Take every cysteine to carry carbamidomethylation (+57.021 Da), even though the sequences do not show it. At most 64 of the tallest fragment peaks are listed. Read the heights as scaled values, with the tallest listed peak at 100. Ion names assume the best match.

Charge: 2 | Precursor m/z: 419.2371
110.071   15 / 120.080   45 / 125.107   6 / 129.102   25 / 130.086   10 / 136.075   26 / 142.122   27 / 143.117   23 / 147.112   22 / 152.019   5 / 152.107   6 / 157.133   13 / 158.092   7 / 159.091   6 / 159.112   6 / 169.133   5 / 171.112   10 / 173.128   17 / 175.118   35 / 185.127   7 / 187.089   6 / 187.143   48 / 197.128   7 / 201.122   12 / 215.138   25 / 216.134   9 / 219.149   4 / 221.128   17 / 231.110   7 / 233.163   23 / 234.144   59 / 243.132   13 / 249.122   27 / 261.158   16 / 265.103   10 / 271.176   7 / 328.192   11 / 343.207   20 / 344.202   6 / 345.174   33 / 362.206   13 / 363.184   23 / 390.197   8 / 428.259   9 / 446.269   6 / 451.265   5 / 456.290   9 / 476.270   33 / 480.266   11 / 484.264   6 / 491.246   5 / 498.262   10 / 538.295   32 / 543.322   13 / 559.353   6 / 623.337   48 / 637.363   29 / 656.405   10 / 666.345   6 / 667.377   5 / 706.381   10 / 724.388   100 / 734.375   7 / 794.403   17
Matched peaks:
y1 +K 147.11
y2 +S 234.14
y3 +E 363.18
y4 +L 476.27
y5 +F 623.34
y6 +T 724.39
b2 +IT 215.14
b3 +F 362.21
y1-H2O 129.10
y1-NH3 130.09
y2-H2O 216.13
y3-H2O 345.17
y6-H2O 706.38
b2-H2O 197.13
a2 187.14
internal-TF-CO 221.13
internal-TF-H2O 231.11
internal-FL-CO 233.16
internal-LE 243.13
internal-TF 249.12
internal-FL 261.16
internal-TFLE 491.25
imm F 120.08
Peptide candidates:
* ITFLESK	very strong
Calculated mass: 836.4644 Da
Cleavages seen: 6 of 6
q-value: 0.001
Neutral mass: 836.460 Da
Residues whose order the peaks leave open: none

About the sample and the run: Digestion enzyme: trypsin. Instrument = Orbitrap Exploris 480; fragmentation = HCD.